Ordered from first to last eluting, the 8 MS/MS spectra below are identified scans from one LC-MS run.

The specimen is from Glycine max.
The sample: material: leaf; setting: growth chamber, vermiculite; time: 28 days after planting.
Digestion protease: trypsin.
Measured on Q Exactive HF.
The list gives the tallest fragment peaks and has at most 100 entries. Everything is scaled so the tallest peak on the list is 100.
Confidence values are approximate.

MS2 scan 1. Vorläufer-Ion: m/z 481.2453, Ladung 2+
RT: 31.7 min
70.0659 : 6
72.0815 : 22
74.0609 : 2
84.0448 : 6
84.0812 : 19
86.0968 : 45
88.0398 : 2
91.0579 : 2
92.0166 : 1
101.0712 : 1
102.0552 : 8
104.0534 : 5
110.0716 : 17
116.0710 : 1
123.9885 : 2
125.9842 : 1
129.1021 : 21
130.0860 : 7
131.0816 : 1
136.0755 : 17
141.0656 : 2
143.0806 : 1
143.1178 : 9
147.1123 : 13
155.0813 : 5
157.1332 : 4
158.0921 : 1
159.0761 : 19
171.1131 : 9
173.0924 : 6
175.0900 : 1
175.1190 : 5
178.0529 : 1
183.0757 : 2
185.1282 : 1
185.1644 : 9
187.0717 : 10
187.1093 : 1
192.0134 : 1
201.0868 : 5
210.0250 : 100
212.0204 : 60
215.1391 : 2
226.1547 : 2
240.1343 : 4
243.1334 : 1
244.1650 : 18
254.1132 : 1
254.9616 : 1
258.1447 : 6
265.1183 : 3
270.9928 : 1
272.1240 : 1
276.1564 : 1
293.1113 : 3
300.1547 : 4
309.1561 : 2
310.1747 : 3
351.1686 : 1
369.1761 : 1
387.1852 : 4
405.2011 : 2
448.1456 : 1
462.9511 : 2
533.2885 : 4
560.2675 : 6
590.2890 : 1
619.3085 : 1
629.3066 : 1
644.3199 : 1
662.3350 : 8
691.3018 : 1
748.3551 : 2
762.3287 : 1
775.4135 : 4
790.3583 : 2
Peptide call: DALEKEEK - 0.99
Ions assigned: {"147.1123": "y1 +K", "276.1564": "y2 +E", "405.2011": "y3 +E", "533.2885": "y4 +K", "662.3350": "y5 +E", "775.4135": "y6 +L", "187.0717": "b2 +DA", "300.1547": "b3 +L", "129.1021": "y1-H2O", "130.0860": "y1-NH3", "258.1447": "y2-H2O", "387.1852": "y3-H2O", "644.3199": "y5-H2O", "88.0398": "a1", "159.0761": "a2", "84.0448": "imm. E-H2O", "84.0812": "imm. K-NH3", "86.0968": "imm. L/I", "102.0552": "imm. E"}

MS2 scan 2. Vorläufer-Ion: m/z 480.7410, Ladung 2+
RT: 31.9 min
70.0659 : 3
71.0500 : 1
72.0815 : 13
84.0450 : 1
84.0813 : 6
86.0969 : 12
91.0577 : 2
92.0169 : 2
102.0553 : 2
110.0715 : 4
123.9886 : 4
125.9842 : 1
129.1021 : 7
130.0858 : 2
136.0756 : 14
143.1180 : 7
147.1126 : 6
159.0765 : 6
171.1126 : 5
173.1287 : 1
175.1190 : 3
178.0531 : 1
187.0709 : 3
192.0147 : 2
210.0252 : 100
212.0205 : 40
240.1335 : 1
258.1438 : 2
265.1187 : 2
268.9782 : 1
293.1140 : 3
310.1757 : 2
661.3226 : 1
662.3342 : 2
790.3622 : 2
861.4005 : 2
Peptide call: VAEANAETR - 0.90
Ions assigned: {"175.1190": "y1 +R", "661.3226": "y6", "790.3622": "y7 +E", "861.4005": "y8 +A", "171.1126": "b2 +VA", "143.1180": "a2", "72.0815": "imm. V", "84.0450": "imm. E-H2O", "102.0553": "imm. E"}

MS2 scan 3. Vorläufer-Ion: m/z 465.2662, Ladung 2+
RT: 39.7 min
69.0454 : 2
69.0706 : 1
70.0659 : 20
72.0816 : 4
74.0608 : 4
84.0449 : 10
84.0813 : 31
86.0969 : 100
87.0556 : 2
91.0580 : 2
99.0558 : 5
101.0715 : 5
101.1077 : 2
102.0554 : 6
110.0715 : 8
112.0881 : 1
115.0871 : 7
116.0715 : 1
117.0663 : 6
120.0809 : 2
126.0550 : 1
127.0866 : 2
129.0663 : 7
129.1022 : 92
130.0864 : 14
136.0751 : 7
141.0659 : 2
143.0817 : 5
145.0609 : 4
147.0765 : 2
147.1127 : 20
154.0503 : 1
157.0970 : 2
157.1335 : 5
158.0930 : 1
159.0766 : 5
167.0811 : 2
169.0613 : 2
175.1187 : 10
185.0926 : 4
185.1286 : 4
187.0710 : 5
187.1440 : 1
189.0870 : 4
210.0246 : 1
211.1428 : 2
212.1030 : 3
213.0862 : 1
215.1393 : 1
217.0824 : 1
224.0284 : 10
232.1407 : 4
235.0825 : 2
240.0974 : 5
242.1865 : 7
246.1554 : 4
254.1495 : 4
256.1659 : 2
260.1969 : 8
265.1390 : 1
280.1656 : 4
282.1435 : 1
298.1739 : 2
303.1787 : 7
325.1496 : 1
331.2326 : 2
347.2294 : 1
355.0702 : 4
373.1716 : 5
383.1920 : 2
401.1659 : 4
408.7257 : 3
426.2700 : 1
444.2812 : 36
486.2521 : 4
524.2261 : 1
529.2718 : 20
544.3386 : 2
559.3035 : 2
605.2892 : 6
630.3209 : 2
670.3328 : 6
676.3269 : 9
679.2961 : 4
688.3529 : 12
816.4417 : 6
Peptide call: IKEDPSLK - 0.90
Ions assigned: {"147.1127": "y1 +K", "260.1969": "y2 +L", "347.2294": "y3 +S", "444.2812": "y4 +P", "559.3035": "y5 +D", "688.3529": "y6 +E", "816.4417": "y7 +K", "408.7257": "y7++", "242.1865": "b2 +IK", "486.2521": "b4 +ED", "670.3328": "b6 +PS", "129.1022": "y1-H2O", "130.0864": "y1-NH3", "426.2700": "y4-H2O", "280.1656": "PSL-H2O internal", "298.1739": "PSL internal", "373.1716": "KED internal", "70.0659": "imm. P", "84.0449": "imm. E-H2O", "84.0813": "imm. K-NH3", "86.0969": "imm. L/I", "101.1077": "imm. K", "102.0554": "imm. E"}

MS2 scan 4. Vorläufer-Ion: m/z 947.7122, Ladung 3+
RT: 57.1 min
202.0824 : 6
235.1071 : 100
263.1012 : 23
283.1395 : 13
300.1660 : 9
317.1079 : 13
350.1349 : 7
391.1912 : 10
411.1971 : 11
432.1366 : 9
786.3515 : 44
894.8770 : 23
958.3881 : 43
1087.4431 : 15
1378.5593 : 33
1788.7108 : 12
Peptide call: DFSNDDNSSAPANQGSFEGDSGNHSER - 0.90
Ions assigned: {"391.1912": "y3 +SER", "786.3515": "y7", "958.3881": "y9 +GD", "1087.4431": "y10 +E", "1378.5593": "y13 +GSF", "894.8770": "y17++", "263.1012": "b2 +DF", "350.1349": "b3 +S", "235.1071": "a2", "202.0824": "SN internal", "283.1395": "PAN internal", "317.1079": "SND internal", "411.1971": "PANQ internal", "432.1366": "SNDD internal"}

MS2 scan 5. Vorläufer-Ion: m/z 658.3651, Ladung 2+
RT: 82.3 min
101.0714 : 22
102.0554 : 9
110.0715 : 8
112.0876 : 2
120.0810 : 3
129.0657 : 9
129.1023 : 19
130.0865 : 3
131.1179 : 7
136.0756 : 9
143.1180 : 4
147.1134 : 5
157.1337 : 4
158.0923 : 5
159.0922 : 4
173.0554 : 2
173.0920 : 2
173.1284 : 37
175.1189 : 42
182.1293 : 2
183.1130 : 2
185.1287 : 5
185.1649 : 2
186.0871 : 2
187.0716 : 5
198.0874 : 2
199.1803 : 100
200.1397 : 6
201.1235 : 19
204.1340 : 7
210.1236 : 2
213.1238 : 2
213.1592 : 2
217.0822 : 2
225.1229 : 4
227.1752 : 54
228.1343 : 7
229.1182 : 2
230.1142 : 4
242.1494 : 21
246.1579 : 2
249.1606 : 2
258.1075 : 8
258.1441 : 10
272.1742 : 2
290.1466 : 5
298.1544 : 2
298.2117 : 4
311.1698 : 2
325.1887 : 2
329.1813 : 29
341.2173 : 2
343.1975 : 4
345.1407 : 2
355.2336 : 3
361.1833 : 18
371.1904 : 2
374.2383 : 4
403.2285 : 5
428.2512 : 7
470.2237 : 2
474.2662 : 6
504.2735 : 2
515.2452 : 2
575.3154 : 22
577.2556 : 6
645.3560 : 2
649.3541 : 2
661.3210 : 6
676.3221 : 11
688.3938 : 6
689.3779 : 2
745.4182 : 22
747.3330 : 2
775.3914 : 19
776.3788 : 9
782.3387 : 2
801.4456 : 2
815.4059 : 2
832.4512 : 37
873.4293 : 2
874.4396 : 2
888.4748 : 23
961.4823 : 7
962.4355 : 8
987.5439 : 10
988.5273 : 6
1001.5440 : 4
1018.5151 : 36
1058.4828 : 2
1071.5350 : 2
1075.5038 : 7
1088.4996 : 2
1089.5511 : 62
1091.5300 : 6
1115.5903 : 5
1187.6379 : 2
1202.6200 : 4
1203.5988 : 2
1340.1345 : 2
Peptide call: LLAGESGITAIDR - 0.99
Ions assigned: {"175.1189": "y1 +R", "290.1466": "y2 +D", "403.2285": "y3 +I", "474.2662": "y4 +A", "575.3154": "y5 +T", "688.3938": "y6 +I", "745.4182": "y7 +G", "832.4512": "y8 +S", "1018.5151": "y10 +GE", "1089.5511": "y11 +A", "227.1752": "b2 +LL", "298.2117": "b3 +A", "355.2336": "b4 +G", "158.0923": "y1-NH3", "1071.5350": "y11-H2O", "199.1803": "a2", "649.3541": "precursor-H2O++", "101.0714": "AG-CO internal", "129.0657": "AG internal", "157.1337": "LA-CO internal", "173.0920": "TA internal", "185.1287": "LA internal", "187.0716": "GE internal", "201.1235": "ID-CO internal", "217.0822": "ES internal", "229.1182": "ID internal", "242.1494": "LAG internal", "258.1075": "AGE internal", "258.1441": "SGI internal", "343.1975": "GITA internal", "345.1407": "AGES internal", "371.1904": "LAGE internal", "102.0554": "imm. E", "112.0876": "imm. R-NH3"}
Apparently also in the isolation window: KWISGVGVDGIGK/2 at m/z 658.37, with y1 147.1134, y2 204.1340, y4 374.2383, y7 645.3560, y9 801.4456, y10 888.4748, y12 1187.6379

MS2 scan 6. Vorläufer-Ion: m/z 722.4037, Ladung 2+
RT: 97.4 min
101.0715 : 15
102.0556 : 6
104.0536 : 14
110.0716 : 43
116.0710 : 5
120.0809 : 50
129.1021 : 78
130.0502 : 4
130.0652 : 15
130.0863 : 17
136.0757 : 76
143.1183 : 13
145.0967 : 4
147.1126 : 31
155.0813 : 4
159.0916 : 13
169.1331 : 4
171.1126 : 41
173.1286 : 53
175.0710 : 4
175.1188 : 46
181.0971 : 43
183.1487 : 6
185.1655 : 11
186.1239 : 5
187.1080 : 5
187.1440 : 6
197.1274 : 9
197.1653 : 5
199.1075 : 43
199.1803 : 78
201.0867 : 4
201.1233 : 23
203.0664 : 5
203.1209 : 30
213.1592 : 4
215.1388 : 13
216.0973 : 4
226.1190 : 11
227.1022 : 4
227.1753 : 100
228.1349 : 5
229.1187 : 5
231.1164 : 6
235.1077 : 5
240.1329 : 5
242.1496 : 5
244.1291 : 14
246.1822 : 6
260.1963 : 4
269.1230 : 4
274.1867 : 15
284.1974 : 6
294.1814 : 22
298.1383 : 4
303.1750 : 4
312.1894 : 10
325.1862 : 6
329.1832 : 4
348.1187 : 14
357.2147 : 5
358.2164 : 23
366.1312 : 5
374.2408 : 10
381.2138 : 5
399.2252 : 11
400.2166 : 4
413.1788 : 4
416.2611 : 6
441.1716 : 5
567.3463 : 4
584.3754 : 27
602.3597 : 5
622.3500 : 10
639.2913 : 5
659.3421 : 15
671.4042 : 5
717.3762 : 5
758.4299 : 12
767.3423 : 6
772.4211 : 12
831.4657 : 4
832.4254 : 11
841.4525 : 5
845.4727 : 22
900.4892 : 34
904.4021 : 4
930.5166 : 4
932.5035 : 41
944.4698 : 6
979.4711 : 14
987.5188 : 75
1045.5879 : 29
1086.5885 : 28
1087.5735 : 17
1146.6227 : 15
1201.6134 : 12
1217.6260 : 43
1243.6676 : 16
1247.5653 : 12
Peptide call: IIMVSGAINEIQR - 0.99
Ions assigned: {"175.1188": "y1 +R", "303.1750": "y2 +Q", "416.2611": "y3 +I", "659.3421": "y5 +NE", "900.4892": "y8 +GAI", "987.5188": "y9 +S", "1086.5885": "y10 +V", "1217.6260": "y11 +M", "227.1753": "b2 +II", "358.2164": "b3 +M", "199.1803": "a2", "216.0973": "SGA internal", "226.1190": "VSG-H2O internal", "242.1496": "GAI internal", "244.1291": "VSG internal", "329.1832": "SGAI internal", "101.0715": "imm. Q", "102.0556": "imm. E", "104.0536": "imm. M"}

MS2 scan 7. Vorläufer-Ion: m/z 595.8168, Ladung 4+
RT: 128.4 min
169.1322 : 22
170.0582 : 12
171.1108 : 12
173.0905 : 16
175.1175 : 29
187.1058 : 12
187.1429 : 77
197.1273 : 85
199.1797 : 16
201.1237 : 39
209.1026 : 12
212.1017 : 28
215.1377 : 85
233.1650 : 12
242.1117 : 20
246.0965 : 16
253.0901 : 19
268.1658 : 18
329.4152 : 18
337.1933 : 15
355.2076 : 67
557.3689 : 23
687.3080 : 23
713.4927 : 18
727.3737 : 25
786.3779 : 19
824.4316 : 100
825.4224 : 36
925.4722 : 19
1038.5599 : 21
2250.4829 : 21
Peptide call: LTASAISSFLDHVLTPGSEVHAK - 0.90
Ions assigned: {"355.2076": "y3 +HAK", "727.3737": "y7", "824.4316": "y8 +P", "925.4722": "y9 +T", "1038.5599": "y10 +L", "825.4224": "y15++", "215.1377": "b2 +LT", "201.1237": "y2-NH3", "197.1273": "b2-H2O", "268.1658": "b3-H2O", "187.1429": "a2", "173.0905": "TA internal", "209.1026": "HA internal", "242.1117": "PGS internal"}

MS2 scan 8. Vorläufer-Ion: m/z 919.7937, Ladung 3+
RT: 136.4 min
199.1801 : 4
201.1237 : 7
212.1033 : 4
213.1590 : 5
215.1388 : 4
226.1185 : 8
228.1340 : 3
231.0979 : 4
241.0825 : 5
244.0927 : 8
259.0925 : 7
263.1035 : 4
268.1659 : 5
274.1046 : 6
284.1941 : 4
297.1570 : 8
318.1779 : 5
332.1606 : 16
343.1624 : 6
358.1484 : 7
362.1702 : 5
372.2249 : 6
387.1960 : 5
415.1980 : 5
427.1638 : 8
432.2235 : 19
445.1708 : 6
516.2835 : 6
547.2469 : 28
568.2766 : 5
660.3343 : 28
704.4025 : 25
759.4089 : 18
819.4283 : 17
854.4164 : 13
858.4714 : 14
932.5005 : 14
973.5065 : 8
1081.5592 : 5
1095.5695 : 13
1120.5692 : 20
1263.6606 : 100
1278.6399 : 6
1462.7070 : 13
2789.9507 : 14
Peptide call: TVWGNPAQVGSVVGGEVFDVVLDNNGK - 0.90
Ions assigned: {"318.1779": "y3 +NGK", "432.2235": "y4 +N", "547.2469": "y5 +D", "660.3343": "y6 +L", "759.4089": "y7 +V", "858.4714": "y8 +V", "973.5065": "y9 +D", "1120.5692": "y10 +F", "1462.7070": "y14", "201.1237": "b2 +TV", "387.1960": "b3 +W", "854.4164": "b8", "415.1980": "y4-NH3", "1278.6399": "b13-NH3", "244.0927": "GGE internal", "297.1570": "PAQ internal", "343.1624": "LDN internal", "362.1702": "VFD internal"}
Apparently also in the isolation window: EEWYSDTVTAVLVPAYIDSTEIVR/3 at m/z 919.46, with b2 259.0925, b3 445.1708, y7 819.4283, y9 1095.5695, y11 1263.6606